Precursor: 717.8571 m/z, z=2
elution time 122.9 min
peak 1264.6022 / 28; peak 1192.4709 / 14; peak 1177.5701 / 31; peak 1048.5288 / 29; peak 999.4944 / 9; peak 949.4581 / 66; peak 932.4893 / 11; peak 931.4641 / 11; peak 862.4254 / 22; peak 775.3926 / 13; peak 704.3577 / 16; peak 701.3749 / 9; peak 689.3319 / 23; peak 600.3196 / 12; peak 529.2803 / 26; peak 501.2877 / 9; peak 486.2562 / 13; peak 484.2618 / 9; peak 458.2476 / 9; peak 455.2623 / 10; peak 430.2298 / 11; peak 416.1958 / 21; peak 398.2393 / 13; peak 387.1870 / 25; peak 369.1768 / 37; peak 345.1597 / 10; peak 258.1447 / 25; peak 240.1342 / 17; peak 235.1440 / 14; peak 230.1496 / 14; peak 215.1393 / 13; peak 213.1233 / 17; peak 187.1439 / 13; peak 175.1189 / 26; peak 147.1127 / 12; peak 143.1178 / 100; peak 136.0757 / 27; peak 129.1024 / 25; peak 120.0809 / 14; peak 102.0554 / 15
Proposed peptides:
- [Carbamidomethyl]-LSEVSSAAEELSR (85%)
- anything else (15%)
PTMs: carbamidomethylation on the N-terminus
Formula: C58H99N17O25
Calculated mass: 1433.6998 Da
Matched intensity: 58%
Bonds covered: 8 of 12
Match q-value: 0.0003
Observed mass: 1433.700 Da
Residues the ladder does not order: A8-S12
Annotation:
175.1189 y1
704.3577 y6
775.3926 y7
862.4254 y8
949.4581 y9
1048.5288 y10
1177.5701 y11
1264.6022 y12
258.1447 b2
387.1870 b3
486.2562 b4
240.1342 b2-H2O
369.1768 b3-H2O
143.1178 a1
230.1496 a2
102.0554 immonium E

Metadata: Conditions of this sample: organism: Synechococcus; treatment: cyanophage infection. For digestion, trypsin was used. Spectra were acquired by HCD fragmentation; the instrument was Q Exactive.